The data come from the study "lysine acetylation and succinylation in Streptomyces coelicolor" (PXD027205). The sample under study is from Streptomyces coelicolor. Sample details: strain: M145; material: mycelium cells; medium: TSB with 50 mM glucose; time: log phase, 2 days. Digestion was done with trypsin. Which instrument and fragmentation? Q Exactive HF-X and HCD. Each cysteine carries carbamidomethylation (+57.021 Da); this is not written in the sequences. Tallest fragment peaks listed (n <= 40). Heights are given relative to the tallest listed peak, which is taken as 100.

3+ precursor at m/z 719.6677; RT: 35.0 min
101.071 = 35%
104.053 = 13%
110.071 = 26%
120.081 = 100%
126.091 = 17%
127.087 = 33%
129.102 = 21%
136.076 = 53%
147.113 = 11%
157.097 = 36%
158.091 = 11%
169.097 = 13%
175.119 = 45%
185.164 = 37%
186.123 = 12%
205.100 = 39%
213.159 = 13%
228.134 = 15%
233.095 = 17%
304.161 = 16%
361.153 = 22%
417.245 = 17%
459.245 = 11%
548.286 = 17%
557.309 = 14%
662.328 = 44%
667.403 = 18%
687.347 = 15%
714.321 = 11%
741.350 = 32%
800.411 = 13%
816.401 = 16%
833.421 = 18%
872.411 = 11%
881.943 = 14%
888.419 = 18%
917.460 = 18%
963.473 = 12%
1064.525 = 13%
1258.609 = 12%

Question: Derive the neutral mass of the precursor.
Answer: Neutral mass = 3 × (m/z − 1.00728) = 2155.981 Da.

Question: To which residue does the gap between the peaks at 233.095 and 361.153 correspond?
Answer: With a residue mass of 128.059, glutamine (Q) matches the gap of 128.058.

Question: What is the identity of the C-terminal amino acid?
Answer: Arginine, R.

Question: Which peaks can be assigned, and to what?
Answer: 175.119 [y1 +R] | 304.161 [y2 +E] | 417.245 [y3 +L] | 548.286 [y4 +M] | 662.328 [y5 +N] | 833.421 [y6 +K(+43.01)] | 233.095 [b2 +TM] | 361.153 [b3 +Q] | 687.347 [b6 +LNV] | 158.091 [y1-NH3] | 816.401 [y6-NH3] | 963.473 [y7-NH3] | 205.100 [a2] | 129.102 [internal VG-CO] | 157.097 [internal VG] | 228.134 [internal LN] | 101.071 [imm Q] | 104.053 [imm M] | 120.081 [imm F]

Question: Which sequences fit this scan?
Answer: TMQLNVGGNM(+15.99)DFK(+43.01)NMLER
Probability: 90%

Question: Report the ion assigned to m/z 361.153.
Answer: The annotation at m/z 361.153 is b3, which stands for the first 3 residues (TMQ), charge 1+.